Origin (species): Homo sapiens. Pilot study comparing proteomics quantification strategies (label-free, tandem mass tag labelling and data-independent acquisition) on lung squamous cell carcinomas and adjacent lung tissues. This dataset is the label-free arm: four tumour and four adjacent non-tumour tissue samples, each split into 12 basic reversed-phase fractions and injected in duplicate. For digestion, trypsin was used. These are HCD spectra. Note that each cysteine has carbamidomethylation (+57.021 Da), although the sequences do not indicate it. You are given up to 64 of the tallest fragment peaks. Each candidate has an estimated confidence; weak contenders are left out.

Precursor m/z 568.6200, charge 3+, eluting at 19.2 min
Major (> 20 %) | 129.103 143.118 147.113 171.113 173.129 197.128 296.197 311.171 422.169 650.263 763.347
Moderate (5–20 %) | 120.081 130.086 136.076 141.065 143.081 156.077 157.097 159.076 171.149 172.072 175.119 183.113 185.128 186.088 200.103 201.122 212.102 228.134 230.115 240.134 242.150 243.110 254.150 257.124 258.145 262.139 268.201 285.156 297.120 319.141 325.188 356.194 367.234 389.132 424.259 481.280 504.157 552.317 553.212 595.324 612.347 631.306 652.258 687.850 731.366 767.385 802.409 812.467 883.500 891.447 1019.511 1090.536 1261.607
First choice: VAASIGNAQKLPMCDK with an M+1 precursor
Reliability: 0.85
Modifications: only the fixed ones | Monoisotopic mass: 1701.8542 Da | Explained intensity: 73% | From protein: PDZ and LIM domain protein 1 (PDLIM1, O00151) | Organism: Homo sapiens | Precursor neutral mass: 1702.838 Da (M+1 peak)
Ions assigned:
129.10	y1-H2O
130.09	y1-NH3
141.07	internal-AS-H2O
143.08	internal-AA
143.12	a2
147.11	y1
159.08	internal-AS
171.11	b2
172.07	internal-GN
173.13	internal-SI-CO
183.11	internal-SI-H2O
186.09	internal-NA
200.10	internal-AQ
201.12	internal-SI
212.10	internal-AAS-H2O
230.12	internal-AAS
240.13	internal-SIG-H2O
242.15	b3
243.11	internal-GNA
258.15	internal-SIG
262.14	y2
285.16	internal-IGN
311.17	b4-H2O
356.19	internal-IGNA
389.13	internal-PMC
422.17	y3
424.26	b5-H2O
481.28	b6-H2O
504.16	internal-PMCD
553.21	y4
595.32	b7-H2O
631.31	y11^2
650.26	y5
687.85	y12^2
731.37	y13^2
763.35	y6
802.41	y15^2
891.45	y7
1019.51	y8
1090.54	y9
1261.61	y11